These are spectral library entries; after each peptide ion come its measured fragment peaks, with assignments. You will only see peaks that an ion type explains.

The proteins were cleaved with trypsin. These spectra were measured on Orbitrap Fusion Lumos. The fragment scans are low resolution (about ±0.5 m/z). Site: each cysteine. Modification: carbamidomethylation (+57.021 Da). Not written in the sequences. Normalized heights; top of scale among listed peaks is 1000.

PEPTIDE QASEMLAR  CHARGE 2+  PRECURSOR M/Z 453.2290
172.09: 35 a(2)
175.21: 59 y(1)
182.06: 65 b(2)-18
246.18: 129 y(2)
270.15: 32 b(3)-17
342.31: 21 y(3)-17
344.80: 39 y(6)-18^2
359.25: 226 y(3)
398.19: 31 b(4)-18
399.13: 99 b(4)-17
444.37: 1000 precursor-18^2
490.34: 427 y(4)
529.28: 39 b(5)-18
601.33: 94 y(5)-18
619.39: 217 y(5)
642.36: 34 b(6)-18
688.36: 52 y(6)-18
706.42: 740 y(6)
713.38: 15 b(7)-18
777.44: 175 y(7)
Certainty: almost certain, 99%

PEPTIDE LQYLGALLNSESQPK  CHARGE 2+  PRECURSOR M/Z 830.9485
225.13: 59 b(2)-17
242.19: 351 b(2)
244.15: 99 y(2)
355.23: 83 y(3)-17
388.25: 46 b(3)-17
405.27: 322 b(3)
459.30: 97 y(4)
490.41: 66 a(4)
518.37: 57 b(4)
570.39: 53 y(5)-18
646.40: 86 b(6)
675.35: 124 y(6)
742.42: 72 b(7)-17
759.37: 64 b(7)
772.45: 107 y(7)-17
789.42: 332 y(7)
902.52: 341 y(8)
1015.67: 352 y(9)
1086.62: 218 y(10)
1126.64: 68 y(11)-17
1143.71: 1000 y(11)
1256.77: 478 y(12)
1399.85: 77 b(13)-18
1419.81: 680 y(13)
Certainty: almost certain, 99%